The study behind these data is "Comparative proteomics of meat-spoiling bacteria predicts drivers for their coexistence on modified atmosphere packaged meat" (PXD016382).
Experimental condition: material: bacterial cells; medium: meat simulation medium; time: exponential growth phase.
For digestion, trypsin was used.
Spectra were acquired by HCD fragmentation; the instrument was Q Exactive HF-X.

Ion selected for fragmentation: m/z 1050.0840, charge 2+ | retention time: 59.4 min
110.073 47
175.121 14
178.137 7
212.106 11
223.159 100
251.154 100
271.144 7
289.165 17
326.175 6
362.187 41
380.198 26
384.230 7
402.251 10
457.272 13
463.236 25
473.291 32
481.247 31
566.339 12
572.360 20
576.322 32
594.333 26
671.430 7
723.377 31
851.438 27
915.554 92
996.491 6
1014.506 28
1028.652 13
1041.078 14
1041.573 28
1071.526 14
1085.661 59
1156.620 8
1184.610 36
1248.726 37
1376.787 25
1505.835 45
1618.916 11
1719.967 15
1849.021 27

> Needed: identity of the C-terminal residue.
Arginine, written R.

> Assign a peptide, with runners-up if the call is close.
1. HIETIEQYGLPFVVAINR (prob. 99%)

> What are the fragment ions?
y1 +R = 175.12 | y2 +N = 289.17 | y3 +I = 402.25 | y4 +A = 473.29 | y5 +V = 572.36 | y6 +V = 671.43 | y8 +PF = 915.55 | y10 +GL = 1085.66 | y11 +Y = 1248.73 | y12 +Q = 1376.79 | y13 +E = 1505.84 | y14 +I = 1618.92 | y15 +T = 1719.97 | y16 +E = 1849.02 | b2 +HI = 251.15 | b3 +E = 380.20 | b4 +T = 481.25 | b5 +I = 594.33 | b6 +E = 723.38 | b7 +Q = 851.44 | b8 +Y = 1014.51 | b9 +G = 1071.53 | b10 +L = 1184.61 | b3-H2O = 362.19 | b4-H2O = 463.24 | b5-H2O = 576.32 | b8-H2O = 996.49 | a2 = 223.16 | a5 = 566.34 | a10 = 1156.62 | precursor-H2O²⁺ = 1041.08 | precursor-NH3²⁺ = 1041.57 | int. IETI = 457.27 | imm. H = 110.07

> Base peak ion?
The peak at m/z 223.159 comes from a2, that is, the first 2 residues (HI), charge 1+, minus CO.

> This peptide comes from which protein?
Formate--tetrahydrofolate ligase (fhs, A0A2X0RNJ5, Brochothrix thermosphacta), residues 365 to 382.

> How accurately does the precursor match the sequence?
The error is +15.4 ppm relative to the theoretical m/z of 1050.0678.